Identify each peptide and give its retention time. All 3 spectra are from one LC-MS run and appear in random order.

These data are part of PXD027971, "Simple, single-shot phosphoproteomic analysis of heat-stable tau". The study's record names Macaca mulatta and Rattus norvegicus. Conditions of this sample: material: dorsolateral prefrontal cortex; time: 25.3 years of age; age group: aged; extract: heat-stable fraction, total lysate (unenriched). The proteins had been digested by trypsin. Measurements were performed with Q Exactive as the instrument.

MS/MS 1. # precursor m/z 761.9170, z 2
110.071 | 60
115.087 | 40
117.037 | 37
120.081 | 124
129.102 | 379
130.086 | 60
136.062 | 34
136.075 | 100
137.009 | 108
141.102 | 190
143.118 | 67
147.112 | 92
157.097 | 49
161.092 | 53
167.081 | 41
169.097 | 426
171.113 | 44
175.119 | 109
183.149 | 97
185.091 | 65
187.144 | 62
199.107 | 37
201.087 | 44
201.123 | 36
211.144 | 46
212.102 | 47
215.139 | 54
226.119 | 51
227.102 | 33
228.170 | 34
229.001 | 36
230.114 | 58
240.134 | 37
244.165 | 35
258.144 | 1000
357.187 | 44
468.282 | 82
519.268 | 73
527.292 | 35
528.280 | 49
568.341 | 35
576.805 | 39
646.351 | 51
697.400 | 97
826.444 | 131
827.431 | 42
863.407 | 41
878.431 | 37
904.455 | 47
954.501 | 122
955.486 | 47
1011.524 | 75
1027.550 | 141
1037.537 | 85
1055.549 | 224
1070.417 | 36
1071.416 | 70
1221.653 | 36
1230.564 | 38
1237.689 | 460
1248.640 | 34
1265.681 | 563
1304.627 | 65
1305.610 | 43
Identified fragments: {"161.09": "y2", "258.14": "y3", "468.28": "y5", "357.19": "b3", "527.29": "b5", "697.40": "b7", "826.44": "b8", "954.50": "b9", "1055.55": "b10", "528.28": "b10++", "576.81": "b11++", "1265.68": "b12", "240.13": "y3-H2O", "1037.54": "b10-H2O", "519.27": "b10-H2O++", "1027.55": "a10", "1237.69": "a12"}
Matches:
#1 RAEGLGLEQTPLPAA (0.99)
Elution time: 106.3 minutes

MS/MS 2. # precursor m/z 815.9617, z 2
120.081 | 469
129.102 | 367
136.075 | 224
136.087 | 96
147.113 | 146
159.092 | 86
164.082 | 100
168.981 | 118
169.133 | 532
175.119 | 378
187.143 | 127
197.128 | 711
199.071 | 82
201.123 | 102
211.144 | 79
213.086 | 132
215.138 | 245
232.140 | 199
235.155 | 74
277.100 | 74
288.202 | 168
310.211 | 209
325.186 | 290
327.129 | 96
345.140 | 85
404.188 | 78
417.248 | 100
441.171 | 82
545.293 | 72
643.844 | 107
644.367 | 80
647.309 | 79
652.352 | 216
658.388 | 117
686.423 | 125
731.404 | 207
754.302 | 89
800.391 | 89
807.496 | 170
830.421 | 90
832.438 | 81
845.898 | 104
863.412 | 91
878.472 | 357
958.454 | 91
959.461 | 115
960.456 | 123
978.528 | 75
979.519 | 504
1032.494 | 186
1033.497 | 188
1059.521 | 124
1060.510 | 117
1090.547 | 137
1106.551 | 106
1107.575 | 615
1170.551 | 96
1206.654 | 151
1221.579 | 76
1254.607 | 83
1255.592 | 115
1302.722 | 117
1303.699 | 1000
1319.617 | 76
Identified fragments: {"175.12": "y1", "288.20": "y2", "417.25": "y3", "644.37": "y5", "731.40": "y6", "878.47": "y7", "979.52": "y8", "1107.58": "y9", "1206.65": "y10", "1303.70": "y11", "652.35": "y11++", "215.14": "b2", "1090.55": "y9-NH3", "545.29": "y9-H2O++", "643.84": "y11-NH3++", "197.13": "b2-H2O", "310.21": "b3-H2O", "187.14": "a2", "211.14": "internal IP", "325.19": "internal PVQ", "120.08": "imm. F"}
Matches:
#1 ITIPVQTFSNLQ(deam)IR (0.90)
#2 ITIPVQTFSN(deam)LQIR (0.10)
Elution time: 146.3 minutes

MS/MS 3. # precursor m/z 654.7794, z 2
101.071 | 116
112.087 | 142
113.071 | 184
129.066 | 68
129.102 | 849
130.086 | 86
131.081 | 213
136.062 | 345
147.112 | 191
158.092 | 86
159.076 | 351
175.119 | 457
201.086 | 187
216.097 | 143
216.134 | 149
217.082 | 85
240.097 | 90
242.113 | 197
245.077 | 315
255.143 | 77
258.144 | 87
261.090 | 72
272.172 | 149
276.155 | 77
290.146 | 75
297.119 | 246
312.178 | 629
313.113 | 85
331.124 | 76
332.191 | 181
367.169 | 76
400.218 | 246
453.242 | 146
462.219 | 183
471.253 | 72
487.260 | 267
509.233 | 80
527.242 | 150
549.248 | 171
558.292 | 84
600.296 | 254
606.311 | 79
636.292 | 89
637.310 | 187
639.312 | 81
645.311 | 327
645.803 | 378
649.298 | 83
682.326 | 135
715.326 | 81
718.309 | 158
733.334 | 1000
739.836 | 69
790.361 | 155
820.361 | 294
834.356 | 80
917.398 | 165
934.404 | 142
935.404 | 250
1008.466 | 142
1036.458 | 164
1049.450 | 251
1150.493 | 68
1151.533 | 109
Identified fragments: {"462.22": "y4", "549.25": "y5", "636.29": "y6", "733.33": "y7", "367.17": "y7++", "820.36": "y8", "934.40": "y9", "1049.45": "y10", "1150.49": "y11", "159.08": "b2", "245.08": "y2-H2O", "715.33": "y7-H2O", "917.40": "y9-NH3", "242.11": "b3-H2O", "131.08": "a2", "313.11": "internal TDN-H2O", "331.12": "internal TDN", "400.22": "internal PSSK", "471.25": "internal PSSKA", "600.30": "internal PSSKAE"}
Matches:
#1 ASTDNSPSSKAED (0.99)
Elution time: 20.6 minutes